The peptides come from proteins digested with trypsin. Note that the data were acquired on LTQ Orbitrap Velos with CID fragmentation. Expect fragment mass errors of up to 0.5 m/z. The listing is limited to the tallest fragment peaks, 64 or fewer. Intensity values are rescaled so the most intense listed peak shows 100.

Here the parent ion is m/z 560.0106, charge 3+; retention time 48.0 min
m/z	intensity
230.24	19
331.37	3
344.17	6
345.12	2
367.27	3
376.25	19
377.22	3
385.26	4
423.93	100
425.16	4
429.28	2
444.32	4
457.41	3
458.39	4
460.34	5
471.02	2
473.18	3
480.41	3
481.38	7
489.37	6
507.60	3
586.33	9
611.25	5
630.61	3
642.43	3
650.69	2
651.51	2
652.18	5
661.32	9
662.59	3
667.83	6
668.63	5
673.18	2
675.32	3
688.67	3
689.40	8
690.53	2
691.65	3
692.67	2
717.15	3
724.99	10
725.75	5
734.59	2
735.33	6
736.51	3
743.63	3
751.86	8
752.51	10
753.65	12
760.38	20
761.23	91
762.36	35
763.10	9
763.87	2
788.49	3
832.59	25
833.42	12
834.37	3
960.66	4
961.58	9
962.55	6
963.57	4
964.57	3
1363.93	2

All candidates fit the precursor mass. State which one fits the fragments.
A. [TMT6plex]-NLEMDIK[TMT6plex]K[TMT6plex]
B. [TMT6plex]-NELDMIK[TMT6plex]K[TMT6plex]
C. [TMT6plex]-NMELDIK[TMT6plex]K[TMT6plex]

Best fit: A
The number of matched b and y ions is 13 for A, 10 for B and 10 for C.

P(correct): 99%
Explained peaks: 344.17 = b(1), 367.27 = y(2)++, 376.25 = y(1), 377.22 = y(1) iso1, 423.93 = y(3)++, 429.28 = a(2), 457.41 = b(2), 473.18 = b(6)++, 481.38 = y(4)++, 586.33 = b(3), 611.25 = y(6)++, 667.83 = y(7)++, 689.40 = a(4), 961.58 = y(4), 962.55 = y(4) iso1